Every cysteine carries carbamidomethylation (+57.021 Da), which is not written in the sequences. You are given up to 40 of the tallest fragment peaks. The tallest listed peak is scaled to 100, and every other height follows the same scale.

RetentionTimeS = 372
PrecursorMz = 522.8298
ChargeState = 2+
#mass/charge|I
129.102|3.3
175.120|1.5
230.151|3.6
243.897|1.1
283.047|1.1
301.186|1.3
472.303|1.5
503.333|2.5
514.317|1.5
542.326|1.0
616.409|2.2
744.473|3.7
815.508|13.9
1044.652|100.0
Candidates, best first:
1) TKAQLSLKR - 0.99
Chemical formula: C45H85N15O13
Monoisotopic mass: 1043.6451 Da
Mass error: -0.1 ppm
Share of listed intensity explained: 96%
Order not fixed by the main ion series: S6-K8
Peak identities: 175.120 (y1), 230.151 (b2), 301.186 (b3), 472.303 (y8^2), 503.333 (y4), 514.317 (parent-17^2), 542.326 (b5), 616.409 (y5), 744.473 (y6), 815.508 (y7), 1044.652 (parent)

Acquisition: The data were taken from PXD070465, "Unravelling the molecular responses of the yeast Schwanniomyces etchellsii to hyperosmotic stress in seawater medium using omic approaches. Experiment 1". Experimental condition: organism: Schwanniomyces etchellsii; strain: CECT 11406; material: yeast cells. The peptides result from digestion with trypsin. The measurements were made on TripleTOF 6600+.